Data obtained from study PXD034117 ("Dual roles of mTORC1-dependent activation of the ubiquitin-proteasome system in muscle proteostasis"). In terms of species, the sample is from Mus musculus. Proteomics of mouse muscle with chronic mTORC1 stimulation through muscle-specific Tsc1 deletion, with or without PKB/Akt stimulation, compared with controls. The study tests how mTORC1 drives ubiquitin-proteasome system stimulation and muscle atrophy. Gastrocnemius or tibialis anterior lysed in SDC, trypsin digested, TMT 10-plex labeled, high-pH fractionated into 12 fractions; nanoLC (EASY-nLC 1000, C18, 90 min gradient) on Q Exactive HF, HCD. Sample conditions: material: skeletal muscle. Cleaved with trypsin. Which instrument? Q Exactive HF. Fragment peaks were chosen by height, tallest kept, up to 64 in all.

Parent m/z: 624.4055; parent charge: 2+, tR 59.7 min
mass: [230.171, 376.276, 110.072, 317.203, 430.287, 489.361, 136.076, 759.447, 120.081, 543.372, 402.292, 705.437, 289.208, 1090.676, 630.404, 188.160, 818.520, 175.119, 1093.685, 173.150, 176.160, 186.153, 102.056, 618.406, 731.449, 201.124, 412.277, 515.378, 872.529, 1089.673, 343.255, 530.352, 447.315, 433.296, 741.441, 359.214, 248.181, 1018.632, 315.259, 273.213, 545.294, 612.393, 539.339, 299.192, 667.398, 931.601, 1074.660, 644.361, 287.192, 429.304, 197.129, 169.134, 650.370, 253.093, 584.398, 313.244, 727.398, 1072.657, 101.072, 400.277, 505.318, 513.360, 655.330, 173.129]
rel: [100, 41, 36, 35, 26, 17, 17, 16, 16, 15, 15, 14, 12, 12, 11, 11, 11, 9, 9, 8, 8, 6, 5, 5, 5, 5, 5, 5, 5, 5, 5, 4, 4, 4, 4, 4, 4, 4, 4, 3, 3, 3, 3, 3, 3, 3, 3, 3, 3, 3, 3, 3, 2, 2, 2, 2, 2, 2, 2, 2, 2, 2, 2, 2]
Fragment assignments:
376.276: y1
489.361: y2
618.406: y3
705.437: y4
818.520: y5
931.601: y6
317.203: b1
430.287: b2
543.372: b3
630.404: b4
759.447: b5
872.529: b6
412.277: b2-H2O
612.393: b4-H2O
741.441: b5-H2O
289.208: a1
402.292: a2
515.378: a3
731.449: a5
173.129: int. LS-CO
201.124: int. LS
102.056: Imm-E
230.171: tag ion
Possible peptides:
1. (+229.16)-SILSELK(+229.16) (prob. 0.50)
2. (+229.16)-SLLSELK(+229.16) (prob. 0.50)
The sequence fits with Ile and with Leu.